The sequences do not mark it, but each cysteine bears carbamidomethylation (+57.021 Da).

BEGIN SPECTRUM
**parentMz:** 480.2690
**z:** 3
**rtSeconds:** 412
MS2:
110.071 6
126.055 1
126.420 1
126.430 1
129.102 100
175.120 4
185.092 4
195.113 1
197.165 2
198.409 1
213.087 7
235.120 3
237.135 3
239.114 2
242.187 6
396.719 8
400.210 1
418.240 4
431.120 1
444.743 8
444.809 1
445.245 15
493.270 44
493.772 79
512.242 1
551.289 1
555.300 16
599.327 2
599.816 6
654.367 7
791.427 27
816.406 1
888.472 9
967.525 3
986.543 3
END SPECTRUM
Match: LKPDPPHVHTAAR
Conf.: confident, 99%
Lower-ranked matches: none
Theoretical neutral mass: 1437.7841 Da
Share of listed intensity explained: 35%
Cleavages seen: 8 of 12
Precursor neutral mass: 1437.785 Da
Residues whose order the peaks leave open: L1-K2, P3-D4, T10-A12
Peak identities:
mz,ion
493.270,y9^2+
791.427,y7
555.300,y5
888.472,y8
444.743,y8^2+
654.367,y6
110.071,immonium H
242.187,b2
418.240,y4
175.120,y1
967.525,y9-18

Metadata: The sample was obtained from Sordaria macrospora. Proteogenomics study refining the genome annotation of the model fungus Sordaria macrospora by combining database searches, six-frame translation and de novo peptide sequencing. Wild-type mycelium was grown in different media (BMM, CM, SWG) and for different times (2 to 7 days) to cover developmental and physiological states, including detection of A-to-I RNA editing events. The sample: strain: R19027 (wild type); genotype: wild type; genome: PRJNA391581; material: mycelium; time: 7 days; medium: BMM liquid medium; method: trypsin digestion, pH 8. Digest: trypsin.